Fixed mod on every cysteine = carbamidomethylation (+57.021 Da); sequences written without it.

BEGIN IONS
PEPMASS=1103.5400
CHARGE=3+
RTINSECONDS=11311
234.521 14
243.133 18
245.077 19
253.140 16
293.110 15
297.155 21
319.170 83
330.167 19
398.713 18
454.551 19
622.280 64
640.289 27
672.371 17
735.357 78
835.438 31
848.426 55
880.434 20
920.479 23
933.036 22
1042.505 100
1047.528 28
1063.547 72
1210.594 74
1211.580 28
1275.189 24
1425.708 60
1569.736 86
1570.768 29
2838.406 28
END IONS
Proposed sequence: VTWVNAHAYPAQWTLGSNTYQAILSTDGSR selected as M+1
Probability: 0.75
Alternative assignments: VTWVN(+0.98)AHAYPAQWTLGSNTYQAILSTDGSR (confidence 0.10)
From protein: Mucin-4 (MUC4, Q99102)
Position in protein: 4451-4480
Organism: Homo sapiens
What each peak is under the best match: 319.170 is y3 | 622.280 is y6 | 735.357 is y7 | 1047.528 is y10 | 1425.708 is y13 | 1569.736 is y15 | 1042.505 is b9 | 1210.594 is b11 | 297.155 is int(PAQ)

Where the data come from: In terms of species, the sample is from Homo sapiens. The digestion used trypsin. The fragments were produced by HCD.